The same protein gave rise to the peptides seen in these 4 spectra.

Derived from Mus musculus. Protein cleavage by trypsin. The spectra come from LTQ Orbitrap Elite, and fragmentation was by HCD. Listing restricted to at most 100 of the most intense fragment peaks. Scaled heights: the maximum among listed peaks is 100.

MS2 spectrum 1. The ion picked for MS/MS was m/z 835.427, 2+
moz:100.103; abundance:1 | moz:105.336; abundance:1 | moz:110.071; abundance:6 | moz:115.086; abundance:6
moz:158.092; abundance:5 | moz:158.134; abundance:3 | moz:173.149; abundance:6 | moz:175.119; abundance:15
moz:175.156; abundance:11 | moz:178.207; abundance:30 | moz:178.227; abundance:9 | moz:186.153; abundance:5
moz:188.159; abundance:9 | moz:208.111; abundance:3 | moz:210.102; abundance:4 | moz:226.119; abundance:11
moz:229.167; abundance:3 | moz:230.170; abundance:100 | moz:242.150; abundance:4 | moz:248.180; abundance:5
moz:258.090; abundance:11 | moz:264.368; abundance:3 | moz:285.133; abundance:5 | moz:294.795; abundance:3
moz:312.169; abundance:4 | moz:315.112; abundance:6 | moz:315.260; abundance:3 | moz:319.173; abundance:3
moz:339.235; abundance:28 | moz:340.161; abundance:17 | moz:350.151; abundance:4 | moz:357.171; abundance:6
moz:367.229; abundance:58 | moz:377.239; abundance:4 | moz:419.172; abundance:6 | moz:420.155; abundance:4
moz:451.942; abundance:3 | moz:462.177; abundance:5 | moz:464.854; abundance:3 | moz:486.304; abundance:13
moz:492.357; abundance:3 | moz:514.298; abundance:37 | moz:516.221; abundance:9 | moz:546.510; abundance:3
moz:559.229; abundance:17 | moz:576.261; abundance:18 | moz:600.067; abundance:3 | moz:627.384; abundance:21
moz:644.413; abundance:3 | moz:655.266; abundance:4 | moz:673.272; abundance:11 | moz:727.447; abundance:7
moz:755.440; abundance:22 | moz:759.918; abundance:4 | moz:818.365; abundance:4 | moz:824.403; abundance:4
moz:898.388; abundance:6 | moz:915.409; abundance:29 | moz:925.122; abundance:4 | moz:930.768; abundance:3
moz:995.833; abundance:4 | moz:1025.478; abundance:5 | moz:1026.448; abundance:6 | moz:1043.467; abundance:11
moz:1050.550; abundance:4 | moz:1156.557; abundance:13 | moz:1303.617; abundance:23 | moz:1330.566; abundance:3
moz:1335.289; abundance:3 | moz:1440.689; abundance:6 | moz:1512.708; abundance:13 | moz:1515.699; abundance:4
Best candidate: [TMT6plex]-HFIQPQNPC[Carbamidomethyl]GSR
Est. probability: 99%
Fragment matches: {"230.17": "intact tag", "367.23": "b1", "514.30": "b2", "915.41": "y8", "339.24": "a1", "1303.62": "y11", "755.44": "b4", "627.38": "b3", "576.26": "y5", "559.23": "y5-NH3", "340.16": "int. PQN", "175.12": "y1", "1156.56": "y10", "486.30": "a2", "1043.47": "y9", "226.12": "int. QP", "258.09": "int. PC[Carbamidomethyl]", "673.27": "y6-NH3", "727.45": "a4", "898.39": "y8-NH3", "1026.45": "y9-NH3", "110.07": "H immonium", "315.11": "int. PC[Carbamidomethyl]G", "462.18": "y4-NH3", "158.09": "y1-NH3", "818.37": "y7", "242.15": "int. IQ", "319.17": "y3"}

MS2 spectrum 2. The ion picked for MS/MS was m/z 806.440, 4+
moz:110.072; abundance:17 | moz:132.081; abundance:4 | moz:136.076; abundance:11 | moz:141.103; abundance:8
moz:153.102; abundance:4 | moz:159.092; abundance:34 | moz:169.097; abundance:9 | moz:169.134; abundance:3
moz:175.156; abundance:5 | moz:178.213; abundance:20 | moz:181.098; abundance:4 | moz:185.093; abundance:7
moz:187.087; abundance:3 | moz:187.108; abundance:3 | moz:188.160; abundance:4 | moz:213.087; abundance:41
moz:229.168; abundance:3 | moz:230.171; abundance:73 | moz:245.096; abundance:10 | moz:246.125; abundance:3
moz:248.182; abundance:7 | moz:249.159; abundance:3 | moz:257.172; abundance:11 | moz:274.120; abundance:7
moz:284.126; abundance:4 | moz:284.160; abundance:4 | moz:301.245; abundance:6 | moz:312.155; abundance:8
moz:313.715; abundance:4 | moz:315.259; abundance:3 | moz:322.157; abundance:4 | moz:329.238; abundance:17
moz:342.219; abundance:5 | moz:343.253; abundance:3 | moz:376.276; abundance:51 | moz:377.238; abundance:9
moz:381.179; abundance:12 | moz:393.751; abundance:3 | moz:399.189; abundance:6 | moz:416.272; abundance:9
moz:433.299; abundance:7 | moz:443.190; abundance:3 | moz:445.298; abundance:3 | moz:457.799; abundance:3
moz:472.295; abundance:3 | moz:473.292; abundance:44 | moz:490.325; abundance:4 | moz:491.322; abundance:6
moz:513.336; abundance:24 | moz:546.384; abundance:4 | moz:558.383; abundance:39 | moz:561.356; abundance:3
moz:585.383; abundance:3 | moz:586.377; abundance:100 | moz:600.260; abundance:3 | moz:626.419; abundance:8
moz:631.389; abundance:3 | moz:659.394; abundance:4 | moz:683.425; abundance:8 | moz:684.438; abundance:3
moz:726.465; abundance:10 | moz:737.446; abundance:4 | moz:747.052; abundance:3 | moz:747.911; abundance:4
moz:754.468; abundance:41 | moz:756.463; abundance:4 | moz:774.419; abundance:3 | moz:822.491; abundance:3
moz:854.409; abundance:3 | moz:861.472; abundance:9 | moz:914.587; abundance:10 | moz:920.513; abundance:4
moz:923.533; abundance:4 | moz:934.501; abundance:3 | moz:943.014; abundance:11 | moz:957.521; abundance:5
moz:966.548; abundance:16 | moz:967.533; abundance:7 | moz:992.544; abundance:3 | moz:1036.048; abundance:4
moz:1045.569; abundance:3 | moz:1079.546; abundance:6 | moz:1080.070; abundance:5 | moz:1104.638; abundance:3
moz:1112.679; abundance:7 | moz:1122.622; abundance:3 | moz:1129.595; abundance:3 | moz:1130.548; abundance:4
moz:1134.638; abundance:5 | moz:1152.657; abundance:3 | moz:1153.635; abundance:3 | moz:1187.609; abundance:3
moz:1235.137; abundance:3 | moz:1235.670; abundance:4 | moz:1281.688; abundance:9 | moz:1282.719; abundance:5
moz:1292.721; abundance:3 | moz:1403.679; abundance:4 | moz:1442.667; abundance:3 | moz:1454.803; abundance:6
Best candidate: [TMT6plex]-VSGLPAPDVSWYLNGRPVQSDELHK[TMT6plex]
Est. probability: 99%
Fragment matches: {"586.38": "b4", "230.17": "intact tag", "376.28": "y1", "473.29": "b3", "213.09": "int. PD", "754.47": "b6", "558.38": "a4", "159.09": "W immonium", "513.34": "y2", "110.07": "H immonium", "329.24": "b1", "966.55": "b8", "381.18": "int. PAPD", "257.17": "y2++", "136.08": "Y immonium", "943.01": "y14++", "861.47": "y13++", "416.27": "b2", "1281.69": "y9", "169.10": "int. PA", "626.42": "y3", "683.43": "b5", "141.10": "int. PA-CO", "312.16": "int. PDV", "274.12": "int. SW", "185.09": "int. PD-CO", "399.19": "int. PDVS", "301.25": "a1", "957.52": "y6", "1134.64": "b10-H2O", "737.45": "y4-H2O", "747.91": "y11++", "284.13": "int. APD", "313.72": "y3++", "1036.05": "y15++", "1235.14": "y19++", "246.13": "int. SW-CO", "187.11": "int. VS", "934.50": "y14-NH3++", "1152.66": "b10", "445.30": "a3"}

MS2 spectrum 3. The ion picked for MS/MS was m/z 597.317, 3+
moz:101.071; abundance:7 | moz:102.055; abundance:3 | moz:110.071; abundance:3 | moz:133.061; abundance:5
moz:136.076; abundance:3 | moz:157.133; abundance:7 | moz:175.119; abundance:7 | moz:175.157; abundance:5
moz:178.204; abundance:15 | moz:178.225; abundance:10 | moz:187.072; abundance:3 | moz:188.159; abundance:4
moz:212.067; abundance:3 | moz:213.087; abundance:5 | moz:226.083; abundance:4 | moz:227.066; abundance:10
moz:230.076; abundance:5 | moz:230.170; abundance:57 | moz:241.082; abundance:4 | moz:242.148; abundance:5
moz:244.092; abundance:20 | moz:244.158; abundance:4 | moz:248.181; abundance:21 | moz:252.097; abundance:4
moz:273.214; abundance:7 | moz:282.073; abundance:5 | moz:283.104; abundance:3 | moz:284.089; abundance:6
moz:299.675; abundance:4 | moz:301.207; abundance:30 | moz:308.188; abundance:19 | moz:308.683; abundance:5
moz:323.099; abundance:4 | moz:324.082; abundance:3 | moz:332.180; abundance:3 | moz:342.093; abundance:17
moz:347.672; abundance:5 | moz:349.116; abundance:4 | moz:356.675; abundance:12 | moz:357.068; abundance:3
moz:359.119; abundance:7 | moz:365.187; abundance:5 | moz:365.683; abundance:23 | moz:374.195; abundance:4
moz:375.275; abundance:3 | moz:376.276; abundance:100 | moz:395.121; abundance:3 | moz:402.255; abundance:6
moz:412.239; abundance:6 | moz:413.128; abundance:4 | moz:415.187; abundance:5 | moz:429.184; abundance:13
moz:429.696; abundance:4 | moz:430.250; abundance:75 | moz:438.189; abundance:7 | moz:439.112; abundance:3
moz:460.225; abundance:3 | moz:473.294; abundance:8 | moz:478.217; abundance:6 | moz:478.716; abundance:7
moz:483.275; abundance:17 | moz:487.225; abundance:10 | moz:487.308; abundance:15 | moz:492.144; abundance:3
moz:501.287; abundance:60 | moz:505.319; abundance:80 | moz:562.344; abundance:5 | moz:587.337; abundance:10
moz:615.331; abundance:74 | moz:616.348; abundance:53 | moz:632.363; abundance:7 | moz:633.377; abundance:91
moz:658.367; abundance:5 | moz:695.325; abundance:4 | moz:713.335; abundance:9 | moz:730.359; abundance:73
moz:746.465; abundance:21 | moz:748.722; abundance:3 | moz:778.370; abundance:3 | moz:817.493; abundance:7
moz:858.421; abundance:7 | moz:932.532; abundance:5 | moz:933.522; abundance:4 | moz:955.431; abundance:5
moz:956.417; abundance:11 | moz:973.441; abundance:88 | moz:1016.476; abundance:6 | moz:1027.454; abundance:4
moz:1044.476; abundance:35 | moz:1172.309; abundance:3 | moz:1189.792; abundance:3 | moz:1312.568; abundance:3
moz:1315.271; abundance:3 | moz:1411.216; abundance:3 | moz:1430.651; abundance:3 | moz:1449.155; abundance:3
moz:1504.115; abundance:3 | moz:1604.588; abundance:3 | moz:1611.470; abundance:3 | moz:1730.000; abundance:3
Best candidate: [TMT6plex]-AEANDQDAIQEK[TMT6plex]
Est. probability: 99%
Fragment matches: {"376.28": "y1", "633.38": "y3", "973.44": "b7", "505.32": "y2", "430.25": "b2", "615.33": "b4", "730.36": "b5", "501.29": "b3", "230.17": "intact tag", "616.35": "y3-NH3", "1044.48": "b8", "301.21": "b1", "746.47": "y4", "244.09": "int. DQ", "308.19": "y3-H2O++", "483.28": "b3-H2O", "487.31": "y2-H2O", "956.42": "b7-NH3", "587.34": "a4", "713.34": "b5-NH3", "473.29": "a3", "359.12": "int. DQD", "101.07": "Q immonium", "858.42": "b6", "273.21": "a1", "817.49": "y5", "412.24": "b2-H2O", "402.26": "a2", "242.15": "int. IQ", "932.53": "y6", "230.08": "int. ND", "308.68": "y3-NH3++", "955.43": "b7-H2O", "244.16": "y2-H2O++", "1027.45": "b8-NH3", "102.06": "E immonium", "187.07": "int. DA"}

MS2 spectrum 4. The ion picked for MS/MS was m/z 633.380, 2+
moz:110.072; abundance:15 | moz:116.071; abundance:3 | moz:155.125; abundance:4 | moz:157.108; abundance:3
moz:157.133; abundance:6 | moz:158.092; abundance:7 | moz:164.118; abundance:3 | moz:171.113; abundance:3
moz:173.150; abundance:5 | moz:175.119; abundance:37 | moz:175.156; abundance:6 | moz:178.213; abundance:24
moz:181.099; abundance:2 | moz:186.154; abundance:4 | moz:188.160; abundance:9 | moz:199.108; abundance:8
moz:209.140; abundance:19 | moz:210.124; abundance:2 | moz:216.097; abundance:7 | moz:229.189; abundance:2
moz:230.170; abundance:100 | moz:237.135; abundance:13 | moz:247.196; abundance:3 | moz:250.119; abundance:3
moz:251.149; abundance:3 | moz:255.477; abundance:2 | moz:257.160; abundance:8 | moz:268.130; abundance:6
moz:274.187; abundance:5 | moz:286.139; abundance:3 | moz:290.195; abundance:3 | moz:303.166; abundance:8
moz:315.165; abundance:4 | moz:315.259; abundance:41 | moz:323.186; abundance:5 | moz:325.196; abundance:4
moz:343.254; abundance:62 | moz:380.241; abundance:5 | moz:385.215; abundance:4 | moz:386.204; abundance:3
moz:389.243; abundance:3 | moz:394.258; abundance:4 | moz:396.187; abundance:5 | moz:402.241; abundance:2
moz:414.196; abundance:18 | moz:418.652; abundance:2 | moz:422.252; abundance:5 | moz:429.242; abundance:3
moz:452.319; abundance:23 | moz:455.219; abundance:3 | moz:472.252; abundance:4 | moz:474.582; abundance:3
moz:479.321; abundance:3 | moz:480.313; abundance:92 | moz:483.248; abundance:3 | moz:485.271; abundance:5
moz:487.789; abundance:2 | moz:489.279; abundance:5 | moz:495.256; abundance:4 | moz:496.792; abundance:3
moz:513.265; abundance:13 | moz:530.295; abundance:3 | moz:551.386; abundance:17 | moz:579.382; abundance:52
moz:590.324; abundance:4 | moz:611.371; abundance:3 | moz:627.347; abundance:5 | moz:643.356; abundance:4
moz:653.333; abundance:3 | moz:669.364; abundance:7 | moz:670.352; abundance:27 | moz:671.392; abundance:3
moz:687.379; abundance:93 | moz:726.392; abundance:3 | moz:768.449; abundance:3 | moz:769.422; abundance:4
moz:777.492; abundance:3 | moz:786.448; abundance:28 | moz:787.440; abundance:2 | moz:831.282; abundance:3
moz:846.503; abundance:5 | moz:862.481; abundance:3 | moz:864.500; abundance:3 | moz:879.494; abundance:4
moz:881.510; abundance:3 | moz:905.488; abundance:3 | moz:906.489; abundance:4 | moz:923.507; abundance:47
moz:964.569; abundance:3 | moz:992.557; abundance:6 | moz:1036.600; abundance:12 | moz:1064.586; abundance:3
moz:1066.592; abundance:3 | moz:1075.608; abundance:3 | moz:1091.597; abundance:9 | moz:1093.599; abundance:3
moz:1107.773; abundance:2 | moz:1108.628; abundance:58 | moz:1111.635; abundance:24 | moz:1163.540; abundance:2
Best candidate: [TMT6plex]-LHVPTSQVR
Est. probability: 99%
Fragment matches: {"230.17": "intact tag", "687.38": "y6", "480.31": "b2", "343.25": "b1", "579.38": "b3", "923.51": "y8", "315.26": "a1", "175.12": "y1", "786.45": "y7", "670.35": "y6-NH3", "452.32": "a2", "209.14": "int. HV-CO", "414.20": "int. PTSQ", "551.39": "a3", "110.07": "H immonium", "237.14": "int. HV", "513.27": "int. PTSQV", "257.16": "y2-NH3", "199.11": "int. PT", "158.09": "y1-NH3", "669.36": "y6-H2O", "216.10": "int. SQ", "268.13": "int. PTS-H2O", "274.19": "y2", "846.50": "b6-H2O", "380.24": "b5-H2O++", "489.28": "y4", "769.42": "y7-NH3", "385.22": "y3-NH3", "590.32": "y5", "315.17": "int. SQV", "472.25": "y4-NH3", "906.49": "y8-NH3", "777.49": "b5", "389.24": "b5++", "171.11": "int. PT-CO", "286.14": "int. PTS", "496.79": "b7++", "157.11": "y1-H2O", "905.49": "y8-H2O", "487.79": "b7-H2O++", "181.10": "int. PT-H2O", "402.24": "y3"}

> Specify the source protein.
Myotilin (Myot, Q9JIF9).

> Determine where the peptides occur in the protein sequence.
HFIQPQNPCGSR (9-20), LHVPTSQVR (218-226), AEANDQDAIQEK (233-244), VSGLPAPDVSWYLNGRPVQSDELHK (271-295).

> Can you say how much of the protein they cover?
58 of 496 residues (12%).